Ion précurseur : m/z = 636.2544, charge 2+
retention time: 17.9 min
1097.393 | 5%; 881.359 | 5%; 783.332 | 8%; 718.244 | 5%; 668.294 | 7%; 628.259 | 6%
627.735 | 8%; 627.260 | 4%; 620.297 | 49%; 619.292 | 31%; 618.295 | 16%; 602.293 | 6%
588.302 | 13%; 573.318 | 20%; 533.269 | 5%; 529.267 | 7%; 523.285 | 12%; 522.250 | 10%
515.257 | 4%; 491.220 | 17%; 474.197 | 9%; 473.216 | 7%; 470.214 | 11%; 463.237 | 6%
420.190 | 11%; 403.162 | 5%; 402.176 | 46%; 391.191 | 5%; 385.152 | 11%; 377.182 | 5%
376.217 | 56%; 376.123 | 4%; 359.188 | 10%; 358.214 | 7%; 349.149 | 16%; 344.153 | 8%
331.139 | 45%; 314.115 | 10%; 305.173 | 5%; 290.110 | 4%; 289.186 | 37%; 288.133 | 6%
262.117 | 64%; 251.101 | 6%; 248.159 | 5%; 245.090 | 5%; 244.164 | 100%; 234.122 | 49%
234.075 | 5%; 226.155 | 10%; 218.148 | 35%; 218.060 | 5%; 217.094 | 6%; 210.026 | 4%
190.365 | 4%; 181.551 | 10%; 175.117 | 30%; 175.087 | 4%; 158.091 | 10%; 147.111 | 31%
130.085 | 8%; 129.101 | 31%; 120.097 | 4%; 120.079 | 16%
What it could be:
#1 GC[+57.0215]DRDNYSER (90%)
Modified residues: carbamidomethylation on C2 | Elemental formula: C48H74N18O21S | Mass error: -4.3 ppm | Intensity explained: 10% | Backbone bonds with an ion: 7 of 9 | Protein match: Calsyntenin-3 (CLSTN3, Q9BQT9) | Organism: Homo sapiens | Neutral mass: 1270.494 Da | Residues whose order the peaks leave open: G1-C2, S8-E9
Ion assignments: y1-NH3 158.091, y1 175.117, b2 218.060, y3 391.191, y7++ 470.214, prec-H2O++ 627.260, prec-NH3++ 627.735, y5 668.294, b6 718.244, y6 783.332, b9 1097.393

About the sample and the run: The sample under study is from Homo sapiens. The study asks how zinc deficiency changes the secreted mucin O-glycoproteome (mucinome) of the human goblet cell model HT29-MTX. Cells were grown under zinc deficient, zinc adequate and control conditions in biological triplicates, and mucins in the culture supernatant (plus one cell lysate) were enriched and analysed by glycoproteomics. The protease used was trypsin. Fragmentation by HCD; spectra measured on Orbitrap Eclipse.